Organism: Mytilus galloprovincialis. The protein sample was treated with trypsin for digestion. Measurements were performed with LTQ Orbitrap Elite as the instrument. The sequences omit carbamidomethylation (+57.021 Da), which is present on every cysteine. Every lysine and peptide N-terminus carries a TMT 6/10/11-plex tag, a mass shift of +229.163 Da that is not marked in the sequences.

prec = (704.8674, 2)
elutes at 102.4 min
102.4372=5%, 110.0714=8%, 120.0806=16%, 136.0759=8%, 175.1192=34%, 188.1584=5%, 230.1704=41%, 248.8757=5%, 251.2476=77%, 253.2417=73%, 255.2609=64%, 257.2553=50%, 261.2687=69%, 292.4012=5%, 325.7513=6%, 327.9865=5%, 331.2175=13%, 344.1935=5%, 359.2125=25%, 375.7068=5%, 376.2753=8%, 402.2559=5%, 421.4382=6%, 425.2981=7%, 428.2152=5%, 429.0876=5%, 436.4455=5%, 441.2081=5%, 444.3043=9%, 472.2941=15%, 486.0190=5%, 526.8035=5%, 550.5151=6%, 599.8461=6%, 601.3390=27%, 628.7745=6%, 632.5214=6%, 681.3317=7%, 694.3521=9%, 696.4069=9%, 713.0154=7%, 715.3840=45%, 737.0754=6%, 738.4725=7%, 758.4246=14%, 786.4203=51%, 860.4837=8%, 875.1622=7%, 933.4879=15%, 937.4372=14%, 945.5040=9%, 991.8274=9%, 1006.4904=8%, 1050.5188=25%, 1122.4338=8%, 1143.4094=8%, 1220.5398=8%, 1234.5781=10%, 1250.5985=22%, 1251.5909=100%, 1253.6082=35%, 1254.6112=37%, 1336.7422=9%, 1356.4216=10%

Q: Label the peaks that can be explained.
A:
786.4203	b5
715.3840	b4
230.1704	tag ion
175.1192	y1
601.3390	b3
359.2125	b1
1050.5188	y9
120.0806	imm(F)
472.2941	b2
933.4879	b6
937.4372	y8
758.4246	a5
331.2175	a1
694.3521	y6
444.3043	a2
428.2152	int(IENA)

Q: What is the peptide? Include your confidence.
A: EIENAFTAER [secure]

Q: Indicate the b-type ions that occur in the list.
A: b1, b2, b3, b4, b5 and b6.

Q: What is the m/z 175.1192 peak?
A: m/z 175.1192 is labelled y1, which refers to the last residue (R), charge 1+.

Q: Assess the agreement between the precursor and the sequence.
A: Referenced to the computed m/z of 704.8671, the error is +0.4 ppm.